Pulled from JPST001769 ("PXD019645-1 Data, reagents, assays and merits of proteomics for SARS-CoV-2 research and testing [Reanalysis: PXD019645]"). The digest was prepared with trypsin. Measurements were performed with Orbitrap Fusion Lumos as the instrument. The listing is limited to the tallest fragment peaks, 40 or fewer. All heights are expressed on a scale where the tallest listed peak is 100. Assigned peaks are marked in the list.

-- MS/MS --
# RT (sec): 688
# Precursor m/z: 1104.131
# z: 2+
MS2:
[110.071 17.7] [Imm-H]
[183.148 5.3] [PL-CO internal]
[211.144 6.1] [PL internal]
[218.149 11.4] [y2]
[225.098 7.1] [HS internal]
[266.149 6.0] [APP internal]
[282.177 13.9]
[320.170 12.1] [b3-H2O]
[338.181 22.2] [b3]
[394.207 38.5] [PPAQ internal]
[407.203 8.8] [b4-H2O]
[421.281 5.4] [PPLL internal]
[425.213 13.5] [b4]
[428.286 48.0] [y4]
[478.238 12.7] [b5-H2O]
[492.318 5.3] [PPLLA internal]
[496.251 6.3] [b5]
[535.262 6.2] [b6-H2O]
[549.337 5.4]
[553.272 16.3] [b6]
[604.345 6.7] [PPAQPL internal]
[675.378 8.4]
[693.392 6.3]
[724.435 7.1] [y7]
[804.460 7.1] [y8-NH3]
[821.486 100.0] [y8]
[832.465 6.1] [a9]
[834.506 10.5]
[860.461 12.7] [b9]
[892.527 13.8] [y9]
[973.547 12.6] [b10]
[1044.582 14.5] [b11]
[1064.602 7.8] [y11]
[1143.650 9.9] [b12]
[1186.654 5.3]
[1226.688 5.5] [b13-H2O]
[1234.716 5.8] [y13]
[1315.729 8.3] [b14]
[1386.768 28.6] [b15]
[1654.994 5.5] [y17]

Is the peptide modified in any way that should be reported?
No, none to report.

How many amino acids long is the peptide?
Residues: 23.

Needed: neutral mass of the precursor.
A neutral mass of 2206.247 Da follows from (m/z − 1.00728) × 2.

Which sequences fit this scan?
SLHSAGPPLLAVTAAPPAQPLAK
ID confidence: 0.99